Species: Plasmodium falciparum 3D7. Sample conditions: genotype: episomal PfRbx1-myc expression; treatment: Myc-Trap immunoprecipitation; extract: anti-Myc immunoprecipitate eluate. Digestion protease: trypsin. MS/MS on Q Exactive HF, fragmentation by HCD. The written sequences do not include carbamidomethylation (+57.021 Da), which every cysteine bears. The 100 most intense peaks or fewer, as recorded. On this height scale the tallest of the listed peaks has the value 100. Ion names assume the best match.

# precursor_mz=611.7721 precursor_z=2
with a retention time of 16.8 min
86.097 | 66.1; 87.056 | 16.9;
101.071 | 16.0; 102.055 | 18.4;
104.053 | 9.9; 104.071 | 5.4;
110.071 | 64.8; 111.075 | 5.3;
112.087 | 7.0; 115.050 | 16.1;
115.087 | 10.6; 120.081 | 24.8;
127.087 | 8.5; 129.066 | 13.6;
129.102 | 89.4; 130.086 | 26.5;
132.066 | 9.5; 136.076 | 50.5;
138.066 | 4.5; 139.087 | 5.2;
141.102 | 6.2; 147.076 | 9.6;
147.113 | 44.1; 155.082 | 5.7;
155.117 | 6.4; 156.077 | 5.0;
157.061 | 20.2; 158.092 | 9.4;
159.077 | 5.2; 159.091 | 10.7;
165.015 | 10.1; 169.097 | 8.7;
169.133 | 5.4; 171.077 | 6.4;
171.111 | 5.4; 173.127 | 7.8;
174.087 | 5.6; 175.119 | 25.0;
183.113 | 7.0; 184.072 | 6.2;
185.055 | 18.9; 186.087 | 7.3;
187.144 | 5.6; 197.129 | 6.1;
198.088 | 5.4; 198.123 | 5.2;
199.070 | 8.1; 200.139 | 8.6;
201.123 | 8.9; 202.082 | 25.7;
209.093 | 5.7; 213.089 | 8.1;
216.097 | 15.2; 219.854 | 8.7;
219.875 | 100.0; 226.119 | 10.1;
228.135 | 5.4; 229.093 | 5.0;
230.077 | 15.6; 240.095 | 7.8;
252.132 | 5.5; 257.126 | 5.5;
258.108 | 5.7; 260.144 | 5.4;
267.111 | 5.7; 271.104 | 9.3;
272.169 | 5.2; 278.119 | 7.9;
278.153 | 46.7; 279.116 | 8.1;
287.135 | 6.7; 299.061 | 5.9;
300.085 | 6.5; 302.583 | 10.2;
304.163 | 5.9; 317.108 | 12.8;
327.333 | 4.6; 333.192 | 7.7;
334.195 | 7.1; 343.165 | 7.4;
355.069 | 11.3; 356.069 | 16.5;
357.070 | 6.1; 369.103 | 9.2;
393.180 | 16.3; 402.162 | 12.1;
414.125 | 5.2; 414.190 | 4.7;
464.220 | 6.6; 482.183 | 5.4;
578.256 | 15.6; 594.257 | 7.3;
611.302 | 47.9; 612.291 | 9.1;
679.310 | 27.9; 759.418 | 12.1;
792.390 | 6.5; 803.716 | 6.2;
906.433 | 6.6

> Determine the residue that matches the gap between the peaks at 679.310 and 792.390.
Peak-to-peak difference 113.080; matches leucine or isoleucine (L/I), residue mass 113.084.

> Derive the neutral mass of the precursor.
1221.530 Da = 2 × (m/z − 1.00728).

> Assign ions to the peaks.
147.113 y1 +K
278.153 y2 +M
393.180 y3 +D
464.220 y4 +A
578.256 y5 +N
679.310 y6 +T
792.390 y7 +L
906.433 y8 +N
202.082 b2 +SN
317.108 b3 +D
129.102 y1-H2O
130.086 y1-NH3
260.144 y2-H2O
184.072 b2-H2O
185.055 b2-NH3
300.085 b3-NH3
414.125 b4-NH3
174.087 a2
287.135 int(TNA)
402.162 int(TNAD)
86.097 Imm-L/I
87.056 Imm-N
104.053 Imm-M

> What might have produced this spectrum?
SNDNLTNADMK (confidence 99%)